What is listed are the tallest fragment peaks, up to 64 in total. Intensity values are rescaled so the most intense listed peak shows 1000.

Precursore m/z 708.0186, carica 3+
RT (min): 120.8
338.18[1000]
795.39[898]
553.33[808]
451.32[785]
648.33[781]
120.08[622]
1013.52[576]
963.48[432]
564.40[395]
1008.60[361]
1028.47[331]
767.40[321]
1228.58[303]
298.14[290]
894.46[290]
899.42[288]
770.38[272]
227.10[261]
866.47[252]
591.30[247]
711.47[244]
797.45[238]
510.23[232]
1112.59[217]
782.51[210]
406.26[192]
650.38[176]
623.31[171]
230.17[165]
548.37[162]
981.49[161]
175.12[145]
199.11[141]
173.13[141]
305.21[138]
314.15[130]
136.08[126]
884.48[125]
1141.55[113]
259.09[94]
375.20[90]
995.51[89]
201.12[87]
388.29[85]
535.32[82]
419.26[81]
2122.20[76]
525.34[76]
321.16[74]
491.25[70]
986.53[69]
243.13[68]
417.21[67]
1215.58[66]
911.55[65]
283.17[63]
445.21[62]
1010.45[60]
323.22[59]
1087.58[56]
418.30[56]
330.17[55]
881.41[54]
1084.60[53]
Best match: [+304.2071]-NGDGFVSLEEFLGDYR (prob. 0.99)
Mods: a TMTpro tag on the N-terminus | Precursor mass error: +0.0 ppm | Explained intensity: 54% | Cleavages seen: 13 of 15 | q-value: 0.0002 | Taxon: Mus musculus
Marked peaks:
ion	m/z
y1	175.12
y2	338.18
y4	510.23
y5	623.31
y6	770.38
y7	899.42
y8	1028.47
y9	1141.55
y10	1228.58
b1	419.26
b3	591.30
b4	648.33
b5	795.39
b6	894.46
b7	981.49
y2-17	321.16
y7-18	881.41
y8-18	1010.45
b7-18	963.48
a5	767.40
a6	866.47
int SL-28	173.13
int SL	201.12
int LE	243.13
int EE	259.09
int SLE	330.17
imm(F)	120.08
imm(Y)	136.08
tag ion	305.21
Likely also present: [+304.2071]-TFPFSEVPEAFLK[+304.2071] [z=3] - y1 451.32, b2 553.33, y2 564.40, b3 650.38, y3 711.47, y4 782.51, b4 797.45, b5 884.48, y5 911.55, y6 1008.60, b6 1013.52, b7 1112.59

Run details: Species of origin: Mus musculus. Sample conditions: material: chondrocytes; extract: total protein (unenriched); fraction: 01. Proteolysis was carried out with trypsin. Instrument used: Orbitrap Fusion Lumos.